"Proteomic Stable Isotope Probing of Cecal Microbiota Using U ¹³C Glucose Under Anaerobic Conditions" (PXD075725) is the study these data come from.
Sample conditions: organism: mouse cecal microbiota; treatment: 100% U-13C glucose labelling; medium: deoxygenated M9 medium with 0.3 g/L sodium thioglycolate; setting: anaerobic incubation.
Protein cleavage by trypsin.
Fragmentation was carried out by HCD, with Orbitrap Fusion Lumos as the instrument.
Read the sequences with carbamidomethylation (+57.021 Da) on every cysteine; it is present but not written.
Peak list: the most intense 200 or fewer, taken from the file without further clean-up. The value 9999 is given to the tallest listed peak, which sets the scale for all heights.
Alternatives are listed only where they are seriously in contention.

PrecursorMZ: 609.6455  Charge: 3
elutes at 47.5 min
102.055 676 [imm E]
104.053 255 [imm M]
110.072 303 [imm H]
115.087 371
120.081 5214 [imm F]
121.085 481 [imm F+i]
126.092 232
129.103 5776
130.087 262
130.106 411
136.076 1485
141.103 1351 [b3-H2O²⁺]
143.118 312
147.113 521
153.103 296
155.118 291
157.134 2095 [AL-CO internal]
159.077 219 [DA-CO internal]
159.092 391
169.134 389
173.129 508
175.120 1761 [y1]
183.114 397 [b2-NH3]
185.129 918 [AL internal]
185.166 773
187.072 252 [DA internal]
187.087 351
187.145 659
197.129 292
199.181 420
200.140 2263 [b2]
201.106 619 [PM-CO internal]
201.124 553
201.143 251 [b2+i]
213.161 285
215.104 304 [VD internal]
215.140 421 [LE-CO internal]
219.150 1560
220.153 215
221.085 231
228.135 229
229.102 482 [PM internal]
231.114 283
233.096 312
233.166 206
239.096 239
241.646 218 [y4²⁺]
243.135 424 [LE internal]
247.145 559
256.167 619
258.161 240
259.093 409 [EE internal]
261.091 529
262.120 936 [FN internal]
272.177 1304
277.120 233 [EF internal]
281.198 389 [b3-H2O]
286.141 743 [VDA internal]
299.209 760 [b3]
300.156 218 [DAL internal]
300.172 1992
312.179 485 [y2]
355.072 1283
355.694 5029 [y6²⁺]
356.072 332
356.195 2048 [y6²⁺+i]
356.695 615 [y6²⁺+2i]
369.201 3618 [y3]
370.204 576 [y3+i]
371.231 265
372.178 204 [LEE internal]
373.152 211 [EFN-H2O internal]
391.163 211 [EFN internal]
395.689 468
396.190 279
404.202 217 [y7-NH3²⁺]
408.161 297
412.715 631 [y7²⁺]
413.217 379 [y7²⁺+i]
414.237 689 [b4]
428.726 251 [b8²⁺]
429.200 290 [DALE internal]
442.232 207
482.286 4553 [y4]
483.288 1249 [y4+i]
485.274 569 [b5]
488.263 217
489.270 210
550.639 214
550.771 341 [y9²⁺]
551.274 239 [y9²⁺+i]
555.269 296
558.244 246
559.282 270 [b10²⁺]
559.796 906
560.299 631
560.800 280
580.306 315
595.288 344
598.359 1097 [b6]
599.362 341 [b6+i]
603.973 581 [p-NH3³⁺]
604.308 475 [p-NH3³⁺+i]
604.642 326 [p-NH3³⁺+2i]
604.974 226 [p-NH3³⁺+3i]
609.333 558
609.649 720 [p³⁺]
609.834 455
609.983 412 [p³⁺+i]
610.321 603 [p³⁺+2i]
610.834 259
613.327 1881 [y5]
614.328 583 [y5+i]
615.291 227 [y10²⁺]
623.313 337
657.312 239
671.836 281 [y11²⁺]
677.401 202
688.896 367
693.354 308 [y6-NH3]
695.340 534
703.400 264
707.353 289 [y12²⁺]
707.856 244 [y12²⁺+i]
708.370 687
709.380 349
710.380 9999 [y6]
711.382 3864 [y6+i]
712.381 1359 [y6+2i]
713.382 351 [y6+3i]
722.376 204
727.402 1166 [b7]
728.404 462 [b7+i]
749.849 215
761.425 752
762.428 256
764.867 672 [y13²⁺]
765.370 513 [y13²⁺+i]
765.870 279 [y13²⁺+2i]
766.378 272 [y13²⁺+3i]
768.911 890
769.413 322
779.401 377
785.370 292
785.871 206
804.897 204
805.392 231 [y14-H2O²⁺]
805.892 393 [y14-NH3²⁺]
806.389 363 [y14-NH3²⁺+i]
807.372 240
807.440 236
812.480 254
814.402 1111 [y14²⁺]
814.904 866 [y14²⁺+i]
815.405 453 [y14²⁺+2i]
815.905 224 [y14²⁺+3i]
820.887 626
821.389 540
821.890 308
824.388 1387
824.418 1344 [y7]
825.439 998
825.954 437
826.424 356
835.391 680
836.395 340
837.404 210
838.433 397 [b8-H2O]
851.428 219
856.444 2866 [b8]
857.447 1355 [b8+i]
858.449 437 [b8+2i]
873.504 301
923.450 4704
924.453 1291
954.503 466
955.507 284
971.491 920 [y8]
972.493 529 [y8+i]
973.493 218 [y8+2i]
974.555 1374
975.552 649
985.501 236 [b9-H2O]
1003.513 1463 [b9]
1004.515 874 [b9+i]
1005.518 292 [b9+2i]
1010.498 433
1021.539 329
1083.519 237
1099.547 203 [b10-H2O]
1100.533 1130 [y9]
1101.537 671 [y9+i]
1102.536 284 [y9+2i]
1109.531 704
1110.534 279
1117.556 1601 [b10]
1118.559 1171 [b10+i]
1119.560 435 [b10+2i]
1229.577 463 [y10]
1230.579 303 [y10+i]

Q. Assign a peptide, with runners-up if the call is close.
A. AKVDALEEFNPMLGHR
Match confidence: very high

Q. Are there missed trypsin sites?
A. The enzyme failed to cut after K2, giving a count of 1.